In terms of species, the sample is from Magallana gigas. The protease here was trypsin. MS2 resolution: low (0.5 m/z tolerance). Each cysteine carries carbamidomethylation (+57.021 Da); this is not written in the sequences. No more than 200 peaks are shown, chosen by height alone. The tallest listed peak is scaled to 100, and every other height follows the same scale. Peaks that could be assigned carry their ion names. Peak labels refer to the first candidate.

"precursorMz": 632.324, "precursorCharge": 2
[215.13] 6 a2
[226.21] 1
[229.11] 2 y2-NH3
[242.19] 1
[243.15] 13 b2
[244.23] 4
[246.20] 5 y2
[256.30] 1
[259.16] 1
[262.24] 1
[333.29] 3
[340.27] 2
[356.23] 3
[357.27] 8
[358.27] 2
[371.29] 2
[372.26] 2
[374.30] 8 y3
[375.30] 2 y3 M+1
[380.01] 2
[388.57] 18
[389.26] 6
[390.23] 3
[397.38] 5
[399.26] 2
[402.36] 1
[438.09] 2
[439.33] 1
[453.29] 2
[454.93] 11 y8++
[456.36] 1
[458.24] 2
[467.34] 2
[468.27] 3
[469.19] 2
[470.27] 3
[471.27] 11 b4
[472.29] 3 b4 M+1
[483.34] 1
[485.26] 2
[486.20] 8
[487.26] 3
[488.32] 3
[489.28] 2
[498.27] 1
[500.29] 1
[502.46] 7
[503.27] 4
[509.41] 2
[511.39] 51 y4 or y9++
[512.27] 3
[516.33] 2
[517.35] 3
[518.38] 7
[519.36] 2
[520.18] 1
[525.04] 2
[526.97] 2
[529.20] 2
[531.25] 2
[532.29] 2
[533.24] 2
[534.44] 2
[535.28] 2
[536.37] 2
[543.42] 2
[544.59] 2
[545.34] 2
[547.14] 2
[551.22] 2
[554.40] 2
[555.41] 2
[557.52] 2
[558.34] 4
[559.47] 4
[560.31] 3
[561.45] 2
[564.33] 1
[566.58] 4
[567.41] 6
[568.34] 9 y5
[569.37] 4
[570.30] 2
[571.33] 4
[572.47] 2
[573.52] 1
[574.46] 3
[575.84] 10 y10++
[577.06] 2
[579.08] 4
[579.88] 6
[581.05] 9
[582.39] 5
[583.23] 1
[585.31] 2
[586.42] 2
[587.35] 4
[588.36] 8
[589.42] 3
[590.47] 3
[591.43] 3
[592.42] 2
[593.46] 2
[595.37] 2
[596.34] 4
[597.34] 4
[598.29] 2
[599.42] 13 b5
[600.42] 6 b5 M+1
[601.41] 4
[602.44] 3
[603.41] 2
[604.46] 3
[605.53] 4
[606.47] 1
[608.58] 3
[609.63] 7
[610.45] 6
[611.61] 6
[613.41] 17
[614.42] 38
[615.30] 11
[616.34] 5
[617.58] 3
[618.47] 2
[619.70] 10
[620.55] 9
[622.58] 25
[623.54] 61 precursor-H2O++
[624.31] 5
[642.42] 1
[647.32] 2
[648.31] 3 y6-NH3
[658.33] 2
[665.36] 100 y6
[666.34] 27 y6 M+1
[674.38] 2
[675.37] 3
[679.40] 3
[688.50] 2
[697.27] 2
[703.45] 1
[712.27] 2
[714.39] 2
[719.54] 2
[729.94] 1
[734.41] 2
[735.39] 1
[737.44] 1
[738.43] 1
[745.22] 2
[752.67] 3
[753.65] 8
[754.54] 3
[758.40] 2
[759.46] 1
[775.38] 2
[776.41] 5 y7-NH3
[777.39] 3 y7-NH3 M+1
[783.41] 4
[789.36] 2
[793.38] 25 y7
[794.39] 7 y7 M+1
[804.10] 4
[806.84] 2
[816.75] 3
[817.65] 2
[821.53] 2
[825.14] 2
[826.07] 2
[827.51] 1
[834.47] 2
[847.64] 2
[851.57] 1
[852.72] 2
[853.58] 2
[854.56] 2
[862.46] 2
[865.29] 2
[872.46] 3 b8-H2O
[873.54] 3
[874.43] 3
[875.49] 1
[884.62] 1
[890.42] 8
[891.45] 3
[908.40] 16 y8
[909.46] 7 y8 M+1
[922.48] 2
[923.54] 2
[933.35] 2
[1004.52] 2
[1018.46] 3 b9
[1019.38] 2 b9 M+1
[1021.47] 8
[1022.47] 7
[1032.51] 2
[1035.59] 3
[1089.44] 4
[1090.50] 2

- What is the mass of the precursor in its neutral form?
  Computed: 1262.633 Da. Method: (m/z − 1.00728) × 2.

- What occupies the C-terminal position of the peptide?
  The residue is arginine (R).

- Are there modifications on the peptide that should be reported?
  No.

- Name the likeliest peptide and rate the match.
  LEIDQPGHQAR [0.99]

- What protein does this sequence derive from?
  Pyruvate kinase (A0A8W8ITB4), residues 18 to 28; it is shared, with other genes numbering 1.

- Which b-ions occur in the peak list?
  b2, b4, b5 and b9.

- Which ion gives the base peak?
  Peak at m/z 665.36, assigned y6: the last 6 residues (PGHQAR), charge 1+.